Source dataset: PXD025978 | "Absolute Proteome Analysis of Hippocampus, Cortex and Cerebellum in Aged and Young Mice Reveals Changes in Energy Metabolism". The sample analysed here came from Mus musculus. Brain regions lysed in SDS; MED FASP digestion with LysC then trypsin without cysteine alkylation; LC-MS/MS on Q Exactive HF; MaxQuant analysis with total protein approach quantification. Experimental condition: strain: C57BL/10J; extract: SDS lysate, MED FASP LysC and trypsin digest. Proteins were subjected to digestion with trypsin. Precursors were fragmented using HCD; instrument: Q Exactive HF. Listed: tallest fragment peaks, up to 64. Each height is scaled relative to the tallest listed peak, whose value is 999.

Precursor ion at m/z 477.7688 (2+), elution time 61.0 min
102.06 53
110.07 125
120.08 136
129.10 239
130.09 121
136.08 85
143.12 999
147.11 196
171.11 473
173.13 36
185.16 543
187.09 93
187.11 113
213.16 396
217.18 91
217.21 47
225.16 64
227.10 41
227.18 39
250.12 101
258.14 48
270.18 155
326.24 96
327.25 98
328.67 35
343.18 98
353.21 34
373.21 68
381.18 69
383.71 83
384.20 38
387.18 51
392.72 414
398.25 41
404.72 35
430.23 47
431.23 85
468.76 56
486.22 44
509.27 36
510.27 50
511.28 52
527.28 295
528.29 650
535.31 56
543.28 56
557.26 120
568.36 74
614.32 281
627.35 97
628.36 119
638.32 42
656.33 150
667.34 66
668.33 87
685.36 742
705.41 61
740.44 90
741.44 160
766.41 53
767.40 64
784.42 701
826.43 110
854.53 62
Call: GIVAARHCK
Probability correct: 99%
Modifications: none
Matched intensity: 63%
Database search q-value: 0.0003
What each peak is:
102.06 53 n/a
110.07 125 H immonium
120.08 136 n/a
129.10 239 y1-H2O
130.09 121 y1-NH3
136.08 85 n/a
143.12 999 a2
147.11 196 y1
171.11 473 b2
173.13 36 n/a
185.16 543 int IV-CO
187.09 93 n/a
187.11 113 n/a
213.16 396 int IV
217.18 91 n/a
217.21 47 n/a
225.16 64 n/a
227.10 41 n/a
227.18 39 n/a
250.12 101 y2
258.14 48 n/a
270.18 155 b3
326.24 96 n/a
327.25 98 n/a
328.67 35 n/a
343.18 98 y6²⁺
353.21 34 b7²⁺
373.21 68 n/a
381.18 69 n/a
383.71 83 n/a
384.20 38 y7-NH3²⁺
387.18 51 y3
392.72 414 y7²⁺
398.25 41 int VAAR
404.72 35 b8²⁺
430.23 47 n/a
431.23 85 n/a
468.76 56 prec-H2O²⁺
486.22 44 n/a
509.27 36 n/a
510.27 50 n/a
511.28 52 n/a
527.28 295 n/a
528.29 650 n/a
535.31 56 n/a
543.28 56 y4
557.26 120 n/a
568.36 74 b6
614.32 281 y5
627.35 97 n/a
628.36 119 n/a
638.32 42 n/a
656.33 150 n/a
667.34 66 n/a
668.33 87 y6-NH3
685.36 742 y6
705.41 61 b7
740.44 90 n/a
741.44 160 n/a
766.41 53 n/a
767.40 64 y7-NH3
784.42 701 y7
826.43 110 n/a
854.53 62 n/a